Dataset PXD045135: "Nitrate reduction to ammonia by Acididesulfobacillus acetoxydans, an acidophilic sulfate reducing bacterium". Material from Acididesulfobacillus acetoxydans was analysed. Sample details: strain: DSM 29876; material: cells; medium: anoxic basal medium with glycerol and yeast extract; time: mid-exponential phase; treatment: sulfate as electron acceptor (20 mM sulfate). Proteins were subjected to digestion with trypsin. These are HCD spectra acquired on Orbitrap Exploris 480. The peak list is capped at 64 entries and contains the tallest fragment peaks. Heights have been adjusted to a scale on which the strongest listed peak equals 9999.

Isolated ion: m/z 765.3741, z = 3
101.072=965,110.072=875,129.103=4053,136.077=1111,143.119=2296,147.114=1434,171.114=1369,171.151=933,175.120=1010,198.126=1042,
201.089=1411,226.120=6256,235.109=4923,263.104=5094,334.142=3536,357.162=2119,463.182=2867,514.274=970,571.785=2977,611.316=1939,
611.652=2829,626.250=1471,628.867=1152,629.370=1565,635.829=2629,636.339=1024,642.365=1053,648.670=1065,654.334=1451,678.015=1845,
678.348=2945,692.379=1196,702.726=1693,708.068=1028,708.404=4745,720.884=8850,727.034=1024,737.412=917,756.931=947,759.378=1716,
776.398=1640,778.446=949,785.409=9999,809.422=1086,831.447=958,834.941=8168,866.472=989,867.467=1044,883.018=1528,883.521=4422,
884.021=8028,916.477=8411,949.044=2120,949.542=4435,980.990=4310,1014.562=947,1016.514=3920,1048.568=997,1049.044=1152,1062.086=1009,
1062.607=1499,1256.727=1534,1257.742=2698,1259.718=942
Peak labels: y(1) 175.120, y(10) 2+ 571.785, y(11) 2+ 635.829, y(12) 2+ 692.379, y(13) 2+ 720.884, y(14) 2+ 785.409, y(15) 2+ 834.941, y(17) 2+ 980.990, y(17) 3+ 654.334, y(18) 2+ 1016.514, y(18) 3+ 678.015, y(19) 3+ 727.034, b(2) 263.104, b(3) 334.142, b(4) 463.182, b(5) 626.250, y(14)-H2O 2+ 776.398, a(2) 235.109, prec-H2O 3+ 759.378, internal-GL-CO 143.119, internal-GL 171.114, internal-AE 201.089, immonium Q 101.072, immonium Y 136.077, y(18) 3+ isotope 678.348
Potential peptides:
1) DFAEYVEGLKPEEAQREAGR (0.99)
PTMs: none | Molecular formula: C99H152N28O35 | Theoretical neutral mass: 2293.0975 Da | Precursor error: +1.3 ppm | Backbone bonds with an ion: 11 of 19 | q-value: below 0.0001 | Protein match: Dihydroprymidine dehydrogenase domain II, 4Fe-4S cluster (DEACI_4127, A0A8S0WRH5) | Position in protein: 601-620